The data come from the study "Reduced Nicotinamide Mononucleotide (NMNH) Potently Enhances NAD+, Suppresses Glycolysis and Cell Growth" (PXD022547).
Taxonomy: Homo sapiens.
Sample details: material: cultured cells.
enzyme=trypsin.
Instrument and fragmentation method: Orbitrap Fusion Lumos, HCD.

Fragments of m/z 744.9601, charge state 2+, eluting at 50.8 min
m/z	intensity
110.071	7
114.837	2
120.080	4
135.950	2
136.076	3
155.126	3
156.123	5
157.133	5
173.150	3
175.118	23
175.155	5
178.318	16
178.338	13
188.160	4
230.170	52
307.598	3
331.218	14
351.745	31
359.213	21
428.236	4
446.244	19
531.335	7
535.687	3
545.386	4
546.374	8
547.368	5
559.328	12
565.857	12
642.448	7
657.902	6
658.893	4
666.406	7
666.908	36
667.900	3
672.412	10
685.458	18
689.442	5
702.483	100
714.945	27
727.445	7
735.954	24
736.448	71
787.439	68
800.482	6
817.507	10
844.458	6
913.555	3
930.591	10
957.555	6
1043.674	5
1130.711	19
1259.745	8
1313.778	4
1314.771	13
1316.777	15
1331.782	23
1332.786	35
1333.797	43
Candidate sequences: {"[+229.1629]-ESILDGLK[+229.1629]R": "favoured", "[+229.1629]-ESLIDGIK[+229.1629]R": "outside chance"}
Precursor neutral mass: 1487.906 Da
Ion assignments for the leading candidate: 175.118 (y1), 702.483 (y4), 351.745 (y4(2+)), 817.507 (y5), 930.591 (y6), 1043.674 (y7), 1130.711 (y8), 565.857 (y8(2+)), 359.213 (b1), 446.244 (b2), 559.328 (b3), 672.412 (b4), 787.439 (b5), 844.458 (b6), 657.902 (b8(2+)), 685.458 (y4-NH3), 800.482 (y5-NH3), 428.236 (b2-H2O), 331.218 (a1), 531.335 (a3), 735.954 (p-H2O(2+)), 736.448 (p-NH3(2+)), 230.170 (intact tag)